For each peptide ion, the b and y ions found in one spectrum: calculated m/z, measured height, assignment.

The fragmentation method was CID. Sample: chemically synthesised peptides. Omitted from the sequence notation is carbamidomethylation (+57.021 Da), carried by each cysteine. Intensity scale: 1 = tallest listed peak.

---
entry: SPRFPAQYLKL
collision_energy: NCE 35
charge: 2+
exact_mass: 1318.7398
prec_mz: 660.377
data:
  - [260.197, 0.139, "y2"]
  - [293.161, 0.007, "b5++"]
  - [328.679, 0.009, "b6++"]
  - [332.705, 0.005, "y5++"]
  - [341.193, 0.041, "b3"]
  - [368.224, 0.006, "y6++"]
  - [373.281, 0.092, "y3"]
  - [392.709, 0.046, "b7++"]
  - [474.240, 0.275, "b8++"]
  - [488.262, 0.074, "b4"]
  - [490.284, 0.025, "y8++"]
  - [530.782, 0.250, "b9++"]
  - [536.344, 0.101, "y4"]
  - [568.335, 0.061, "y9++"]
  - [585.314, 0.295, "b5"]
  - [594.830, 0.661, "b10++"]
  - [656.352, 0.002, "b6"]
  - [664.403, 0.003, "y5"]
  - [735.440, 0.019, "y6"]
  - [784.410, 0.242, "b7"]
  - [832.493, 0.045, "y7"]
  - [947.473, 0.370, "b8"]
  - [979.561, 0.025, "y8"]
  - [1060.557, 1.000, "b9"]
  - [1135.662, 0.004, "y9"]
  - [1188.652, 0.028, "b10"]

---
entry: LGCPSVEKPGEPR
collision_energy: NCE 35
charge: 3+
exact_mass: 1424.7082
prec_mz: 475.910
data:
  - [171.113, 0.047, "b2"]
  - [175.119, 0.008, "y1"]
  - [201.111, 0.006, "y3++"]
  - [272.172, 0.201, "y2"]
  - [278.148, 0.041, "y5++"]
  - [331.143, 0.365, "b3"]
  - [342.195, 0.021, "y6++"]
  - [401.214, 0.001, "y3"]
  - [406.717, 0.016, "y7++"]
  - [428.196, 0.008, "b4"]
  - [436.221, 0.004, "b8++"]
  - [456.251, 0.016, "y8++"]
  - [458.236, 0.014, "y4"]
  - [484.747, 0.001, "b9++"]
  - [499.767, 0.040, "y9++"]
  - [513.258, 0.001, "b10++"]
  - [515.228, 0.007, "b5"]
  - [548.293, 1.000, "y10++"]
  - [555.289, 0.087, "y5"]
  - [577.779, 0.101, "b11++"]
  - [614.297, 0.036, "b6"]
  - [626.306, 0.001, "b12++"]
  - [628.309, 0.484, "y11++"]
  - [656.819, 0.519, "y12++"]
  - [683.383, 0.005, "y6"]
  - [743.339, 0.032, "b7"]
  - [812.426, 0.007, "y7"]
  - [871.434, 0.013, "b8"]
  - [911.495, 0.001, "y8"]
  - [968.487, 0.001, "b9"]
  - [998.527, 0.001, "y9"]

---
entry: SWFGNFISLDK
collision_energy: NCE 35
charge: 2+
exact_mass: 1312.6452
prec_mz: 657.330
data:
  - [262.140, 0.030, "y2"]
  - [274.119, 0.319, "b2"]
  - [288.174, 0.001, "y5++"]
  - [375.224, 0.026, "y3"]
  - [421.187, 0.074, "b3"]
  - [447.240, 0.002, "y8++"]
  - [462.256, 0.206, "y4"]
  - [478.208, 0.030, "b4"]
  - [520.774, 0.077, "y9++"]
  - [575.340, 0.114, "y5"]
  - [592.251, 0.020, "b5"]
  - [613.814, 0.049, "y10++"]
  - [722.408, 0.116, "y6"]
  - [739.320, 0.026, "b6"]
  - [836.451, 0.086, "y7"]
  - [852.404, 0.043, "b7"]
  - [893.473, 0.424, "y8"]
  - [939.436, 0.009, "b8"]
  - [1040.541, 1.000, "y9"]
  - [1052.520, 0.022, "b9"]
  - [1167.547, 0.031, "b10"]

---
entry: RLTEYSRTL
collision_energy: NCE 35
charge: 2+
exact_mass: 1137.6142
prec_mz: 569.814
data:
  - [233.150, 0.086, "y2"]
  - [250.645, 0.003, "b4++"]
  - [270.192, 0.037, "b2"]
  - [320.177, 0.001, "y5++"]
  - [332.177, 0.002, "b5++"]
  - [371.240, 0.061, "b3"]
  - [375.693, 0.015, "b6++"]
  - [389.251, 0.040, "y3"]
  - [453.743, 1.000, "b7++"]
  - [476.283, 0.053, "y4"]
  - [491.764, 0.034, "y8++"]
  - [500.283, 0.548, "b4"]
  - [639.346, 0.557, "y5"]
  - [663.346, 0.273, "b5"]
  - [750.378, 0.232, "b6"]
  - [768.389, 0.129, "y6"]
  - [869.436, 0.289, "y7"]
  - [906.479, 0.003, "b7"]
  - [982.520, 0.243, "y8"]
  - [1007.527, 0.001, "b8"]

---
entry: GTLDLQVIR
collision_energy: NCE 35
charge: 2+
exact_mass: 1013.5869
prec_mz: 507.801
data:
  - [159.076, 0.052, "b2"]
  - [175.119, 0.262, "y1"]
  - [258.169, 0.003, "y4++"]
  - [272.160, 0.039, "b3"]
  - [288.203, 0.537, "y2"]
  - [314.711, 0.024, "y5++"]
  - [372.224, 0.004, "y6++"]
  - [387.187, 0.765, "b4"]
  - [387.271, 0.765, "y3"]
  - [428.766, 1.000, "y7++"]
  - [479.290, 0.036, "y8++"]
  - [500.271, 0.116, "b5"]
  - [515.330, 0.694, "y4"]
  - [628.330, 0.736, "b6"]
  - [628.414, 0.736, "y5"]
  - [727.398, 0.374, "b7"]
  - [743.441, 0.871, "y6"]
  - [840.483, 0.422, "b8"]
  - [856.525, 0.366, "y7"]
  - [957.573, 0.001, "y8"]

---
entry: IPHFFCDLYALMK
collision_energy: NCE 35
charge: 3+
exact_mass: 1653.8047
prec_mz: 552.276
data:
  - [196.122, 0.005, "y3++"]
  - [211.144, 0.015, "b2"]
  - [248.139, 0.004, "b4++"]
  - [278.153, 0.086, "y2"]
  - [313.173, 0.090, "y5++"]
  - [348.203, 0.046, "b3"]
  - [369.715, 0.073, "y6++"]
  - [391.237, 0.084, "y3"]
  - [401.689, 0.095, "b6++"]
  - [427.228, 0.050, "y7++"]
  - [459.202, 0.607, "b7++"]
  - [462.274, 0.991, "y4"]
  - [495.271, 0.085, "b4"]
  - [507.243, 0.155, "y8++"]
  - [515.744, 0.451, "b8++"]
  - [580.778, 0.070, "y9++"]
  - [597.276, 0.094, "b9++"]
  - [625.338, 1.000, "y5"]
  - [632.795, 0.095, "b10++"]
  - [654.312, 0.060, "y10++"]
  - [689.337, 0.168, "b11++"]
  - [722.841, 0.041, "y11++"]
  - [738.422, 0.180, "y6"]
  - [771.368, 0.471, "y12++"]
  - [802.370, 0.025, "b6"]
  - [853.449, 0.193, "y7"]
  - [917.397, 0.323, "b7"]
  - [1013.479, 0.010, "y8"]
  - [1030.481, 0.092, "b8"]
  - [1160.548, 0.002, "y9"]
  - [1193.545, 0.002, "b9"]
  - [1264.582, 0.020, "b10"]
  - [1377.666, 0.003, "b11"]

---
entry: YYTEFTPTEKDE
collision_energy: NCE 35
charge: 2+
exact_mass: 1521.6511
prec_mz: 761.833
data:
  - [263.087, 0.037, "y2"]
  - [327.134, 0.149, "b2"]
  - [359.666, 0.006, "y6++"]
  - [391.182, 0.118, "y3"]
  - [410.190, 0.045, "y7++"]
  - [428.182, 0.099, "b3"]
  - [483.724, 0.008, "y8++"]
  - [520.225, 0.055, "y4"]
  - [548.246, 0.002, "y9++"]
  - [557.224, 0.099, "b4"]
  - [598.770, 0.075, "y10++"]
  - [621.273, 0.043, "y5"]
  - [680.301, 0.158, "y11++"]
  - [688.306, 0.181, "b11++"]
  - [704.293, 0.137, "b5"]
  - [718.325, 1.000, "y6"]
  - [805.340, 0.235, "b6"]
  - [819.373, 0.660, "y7"]
  - [902.393, 0.011, "b7"]
  - [966.441, 0.413, "y8"]
  - [1003.441, 0.031, "b8"]
  - [1095.484, 0.226, "y9"]
  - [1132.483, 0.101, "b9"]
  - [1196.532, 0.620, "y10"]
  - [1260.578, 0.095, "b10"]
  - [1359.595, 0.015, "y11"]
  - [1375.605, 0.066, "b11"]

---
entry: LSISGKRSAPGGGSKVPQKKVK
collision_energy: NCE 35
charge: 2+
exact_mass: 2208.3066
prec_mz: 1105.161
data:
  - [374.276, 0.012, "y3"]
  - [502.371, 0.034, "y4"]
  - [584.825, 0.007, "b13++"]
  - [586.356, 0.003, "b6"]
  - [692.389, 0.016, "b15++"]
  - [727.482, 0.476, "y6"]
  - [742.457, 0.083, "b7"]
  - [790.449, 0.010, "b17++"]
  - [812.486, 0.023, "y16++"]
  - [826.551, 0.059, "y7"]
  - [829.489, 0.035, "b8"]
  - [854.479, 0.054, "b18++"]
  - [876.534, 0.014, "y17++"]
  - [900.526, 0.219, "b9"]
  - [905.044, 0.053, "y18++"]
  - [918.526, 0.240, "b19++"]
  - [948.560, 0.030, "y19++"]
  - [954.646, 0.015, "y8"]
  - [982.574, 0.600, "b20++"]
  - [1005.103, 0.029, "y20++"]
  - [1032.108, 1.000, "b21++"]
  - [1041.678, 0.089, "y9"]
  - [1054.600, 0.016, "b11"]
  - [1111.622, 0.017, "b12"]
  - [1155.721, 0.019, "y11"]
  - [1168.643, 0.029, "b13"]
  - [1212.742, 0.003, "y12"]
  - [1255.675, 0.011, "b14"]
  - [1309.795, 0.189, "y13"]
  - [1380.832, 0.039, "y14"]
  - [1383.770, 0.160, "b15"]
  - [1467.864, 0.059, "y15"]
  - [1482.839, 0.951, "b16"]
  - [1579.891, 0.003, "b17"]
  - [1623.965, 0.025, "y16"]
  - [1707.950, 0.049, "b18"]
  - [1809.082, 0.004, "y18"]
  - [1836.045, 0.073, "b19"]

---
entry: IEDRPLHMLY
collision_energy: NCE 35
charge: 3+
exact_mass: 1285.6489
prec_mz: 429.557
data:
  - [182.081, 0.189, "y1"]
  - [243.134, 0.056, "b2"]
  - [257.635, 0.004, "b4++"]
  - [282.136, 0.001, "y4++"]
  - [295.165, 0.078, "y2"]
  - [306.161, 0.001, "b5++"]
  - [358.161, 0.006, "b3"]
  - [387.204, 0.003, "y6++"]
  - [431.233, 0.025, "b7++"]
  - [465.255, 0.025, "y7++"]
  - [496.753, 0.595, "b8++"]
  - [514.262, 0.013, "b4"]
  - [553.295, 1.000, "b9++"]
  - [563.265, 0.011, "y4"]
  - [587.290, 0.355, "y9++"]
  - [611.315, 0.003, "b5"]
  - [676.349, 0.005, "y5"]
  - [724.399, 0.008, "b6"]
  - [773.401, 0.005, "y6"]
  - [861.458, 0.009, "b7"]
  - [929.503, 0.001, "y7"]
  - [992.498, 0.003, "b8"]

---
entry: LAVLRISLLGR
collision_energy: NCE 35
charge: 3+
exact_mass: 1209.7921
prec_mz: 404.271
data:
  - [173.116, 0.006, "y3++"]
  - [175.119, 0.005, "y1"]
  - [185.128, 0.164, "b2"]
  - [229.658, 0.003, "y4++"]
  - [232.140, 0.026, "y2"]
  - [273.174, 0.004, "y5++"]
  - [277.195, 0.008, "b5++"]
  - [284.197, 0.029, "b3"]
  - [329.716, 0.004, "y6++"]
  - [333.737, 0.013, "b6++"]
  - [345.224, 0.041, "y3"]
  - [377.253, 0.030, "b7++"]
  - [397.281, 0.006, "b4"]
  - [407.767, 0.001, "y7++"]
  - [433.795, 0.011, "b8++"]
  - [458.309, 0.029, "y4"]
  - [464.309, 0.242, "y8++"]
  - [490.337, 0.014, "b9++"]
  - [513.843, 1.000, "y9++"]
  - [518.847, 0.001, "b10++"]
  - [545.341, 0.015, "y5"]
  - [549.361, 0.335, "y10++"]
  - [553.382, 0.007, "b5"]
  - [658.425, 0.007, "y6"]
  - [666.466, 0.006, "b6"]
  - [753.498, 0.007, "b7"]
  - [866.582, 0.005, "b8"]

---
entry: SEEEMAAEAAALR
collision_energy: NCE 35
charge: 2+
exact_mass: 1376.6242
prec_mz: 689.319
data:
  - [217.082, 0.054, "b2"]
  - [288.203, 0.261, "y2"]
  - [346.124, 0.094, "b3"]
  - [351.201, 0.006, "y7++"]
  - [359.240, 0.872, "y3"]
  - [430.277, 0.701, "y4"]
  - [452.239, 0.013, "y9++"]
  - [475.167, 0.191, "b4"]
  - [501.314, 0.696, "y5"]
  - [516.761, 0.014, "y10++"]
  - [581.282, 0.203, "y11++"]
  - [606.208, 0.361, "b5"]
  - [630.357, 0.828, "y6"]
  - [645.803, 0.017, "y12++"]
  - [677.245, 0.460, "b6"]
  - [701.394, 1.000, "y7"]
  - [748.282, 0.357, "b7"]
  - [772.431, 0.926, "y8"]
  - [877.324, 0.391, "b8"]
  - [903.472, 0.455, "y9"]
  - [948.362, 0.497, "b9"]
  - [1019.399, 0.854, "b10"]
  - [1032.514, 0.260, "y10"]
  - [1090.436, 0.420, "b11"]
  - [1161.557, 0.183, "y11"]
  - [1203.520, 0.400, "b12"]

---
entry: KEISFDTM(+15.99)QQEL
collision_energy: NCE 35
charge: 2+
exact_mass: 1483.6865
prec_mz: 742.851
data:
  - [258.145, 0.063, "b2"]
  - [261.145, 0.040, "y2"]
  - [360.682, 0.001, "b6++"]
  - [371.229, 0.369, "b3"]
  - [389.203, 0.057, "y3"]
  - [411.206, 0.004, "b7++"]
  - [458.261, 0.113, "b4"]
  - [517.262, 0.078, "y4"]
  - [548.753, 0.023, "b9++"]
  - [605.329, 0.521, "b5"]
  - [612.782, 0.217, "b10++"]
  - [664.297, 0.144, "y5"]
  - [677.303, 1.000, "b11++"]
  - [720.356, 0.334, "b6"]
  - [765.345, 0.145, "y6"]
  - [821.404, 0.171, "b7"]
  - [880.372, 0.210, "y7"]
  - [968.439, 0.258, "b8"]
  - [1027.440, 0.102, "y8"]
  - [1096.498, 0.299, "b9"]
  - [1114.472, 0.339, "y9"]
  - [1224.557, 0.356, "b10"]
  - [1227.556, 0.070, "y10"]
  - [1353.599, 0.009, "b11"]
  - [1356.599, 0.003, "y11"]

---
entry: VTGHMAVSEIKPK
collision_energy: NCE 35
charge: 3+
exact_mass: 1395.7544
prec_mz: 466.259
data:
  - [147.113, 0.014, "y1"]
  - [198.106, 0.001, "b4++"]
  - [201.123, 0.126, "b2"]
  - [243.176, 0.049, "y4++"]
  - [244.166, 0.083, "y2"]
  - [258.145, 0.002, "b3"]
  - [263.626, 0.002, "b5++"]
  - [299.144, 0.086, "b6++"]
  - [307.697, 0.014, "y5++"]
  - [348.679, 0.054, "b7++"]
  - [351.213, 0.292, "y6++"]
  - [372.261, 0.094, "y3"]
  - [392.195, 0.033, "b8++"]
  - [395.204, 0.029, "b4"]
  - [400.747, 0.055, "y7++"]
  - [456.716, 0.239, "b9++"]
  - [485.345, 0.257, "y4"]
  - [501.786, 0.062, "y9++"]
  - [513.258, 0.008, "b10++"]
  - [526.244, 0.019, "b5"]
  - [570.316, 0.091, "y10++"]
  - [577.305, 0.010, "b11++"]
  - [597.281, 0.361, "b6"]
  - [598.826, 1.000, "y11++"]
  - [614.387, 0.134, "y5"]
  - [625.832, 0.029, "b12++"]
  - [649.350, 0.558, "y12++"]
  - [696.350, 0.182, "b7"]
  - [701.419, 0.301, "y6"]
  - [783.382, 0.037, "b8"]
  - [800.488, 0.038, "y7"]
  - [871.525, 0.021, "y8"]
  - [912.424, 0.052, "b9"]
  - [1002.565, 0.022, "y9"]
  - [1025.508, 0.023, "b10"]
  - [1153.603, 0.002, "b11"]

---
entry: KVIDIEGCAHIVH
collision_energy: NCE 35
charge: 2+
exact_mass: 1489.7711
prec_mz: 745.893
data:
  - [255.145, 0.028, "y2"]
  - [341.255, 0.032, "b3"]
  - [368.229, 0.023, "y3"]
  - [368.682, 0.007, "y6++"]
  - [378.219, 0.008, "b7++"]
  - [397.192, 0.008, "y7++"]
  - [456.282, 0.082, "b4"]
  - [458.234, 0.005, "b8++"]
  - [461.714, 0.017, "y8++"]
  - [493.752, 0.002, "b9++"]
  - [505.288, 0.034, "y4"]
  - [518.256, 0.036, "y9++"]
  - [562.282, 0.088, "b10++"]
  - [569.366, 0.063, "b5"]
  - [575.769, 0.041, "y10++"]
  - [576.325, 0.018, "y5"]
  - [618.824, 0.096, "b11++"]
  - [632.311, 0.144, "y11++"]
  - [668.358, 0.221, "b12++"]
  - [681.845, 0.247, "y12++"]
  - [698.408, 0.084, "b6"]
  - [736.356, 1.000, "y6"]
  - [755.430, 0.009, "b7"]
  - [793.377, 0.144, "y7"]
  - [915.460, 0.027, "b8"]
  - [922.420, 0.114, "y8"]
  - [986.498, 0.046, "b9"]
  - [1035.504, 0.106, "y9"]
  - [1123.556, 0.104, "b10"]
  - [1150.531, 0.073, "y10"]
  - [1236.641, 0.104, "b11"]
  - [1263.615, 0.062, "y11"]
  - [1335.709, 0.344, "b12"]
  - [1362.683, 0.028, "y12"]